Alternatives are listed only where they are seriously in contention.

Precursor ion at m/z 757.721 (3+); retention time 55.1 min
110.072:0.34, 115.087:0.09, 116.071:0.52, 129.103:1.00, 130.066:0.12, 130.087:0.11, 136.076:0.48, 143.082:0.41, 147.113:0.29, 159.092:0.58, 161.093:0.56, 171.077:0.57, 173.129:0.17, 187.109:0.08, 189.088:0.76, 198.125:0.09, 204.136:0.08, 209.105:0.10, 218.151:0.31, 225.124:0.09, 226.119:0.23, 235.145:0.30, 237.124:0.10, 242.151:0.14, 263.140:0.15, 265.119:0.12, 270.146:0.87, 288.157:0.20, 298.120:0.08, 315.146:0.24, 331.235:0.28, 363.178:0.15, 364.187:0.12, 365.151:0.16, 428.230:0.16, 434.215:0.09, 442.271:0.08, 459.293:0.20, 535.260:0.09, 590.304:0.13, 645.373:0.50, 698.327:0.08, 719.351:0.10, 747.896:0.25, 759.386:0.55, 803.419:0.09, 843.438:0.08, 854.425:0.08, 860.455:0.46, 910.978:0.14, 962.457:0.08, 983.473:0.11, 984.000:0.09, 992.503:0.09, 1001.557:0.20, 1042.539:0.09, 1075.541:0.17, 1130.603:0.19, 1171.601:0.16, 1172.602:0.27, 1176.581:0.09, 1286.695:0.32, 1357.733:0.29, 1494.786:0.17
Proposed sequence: STVYTPQHAGVEGWIWQLAK (very strong, 99%)
Mods: none
Bond coverage: 14 of 19
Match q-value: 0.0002
Observed mass: 2270.141 Da
Explained peaks: Imm-H at 110.072; y1-H2O at 129.103; y1-NH3 at 130.087; Imm-Y at 136.076; y1 at 147.113; Imm-W at 159.092; a2 at 161.093; b2-H2O at 171.077; b2 at 189.088; internal PQ-CO at 198.125; internal HA at 209.105; y2 at 218.151; internal PQ at 226.119; internal VY-CO at 235.145; internal YT-CO at 237.124; internal QL at 242.151; internal VY at 263.140; internal YT at 265.119; b3-H2O at 270.146; b3 at 288.157; internal WQ at 315.146; y3 at 331.235; internal PQH at 363.178; internal TVY at 364.187; internal IWQ at 428.230; internal PQHA at 434.215; y4-NH3 at 442.271; y4 at 459.293; internal PQHAGV at 590.304; y5 at 645.373; y13++ at 747.896; y14-NH3++ at 803.419; y15++ at 860.455; y16++ at 910.978; b17-NH3++ at 962.457; y17-NH3++ at 984.000; y17++ at 992.503; y8 at 1001.557; y9 at 1130.603; y11 at 1286.695; y12 at 1357.733; y13 at 1494.786

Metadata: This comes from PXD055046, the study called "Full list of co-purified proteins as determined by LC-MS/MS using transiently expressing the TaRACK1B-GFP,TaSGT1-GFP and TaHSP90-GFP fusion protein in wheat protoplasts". Sample source (organism): Triticum aestivum. Recorded for this sample: material: protoplasts; genotype: transient expression of TaSGT1-GFP; treatment: bait TaSGT1-GFP; time: 16 h after transfection; extract: immunoprecipitation eluate. Digestion of the proteins employed trypsin. Peptides were fragmented with HCD.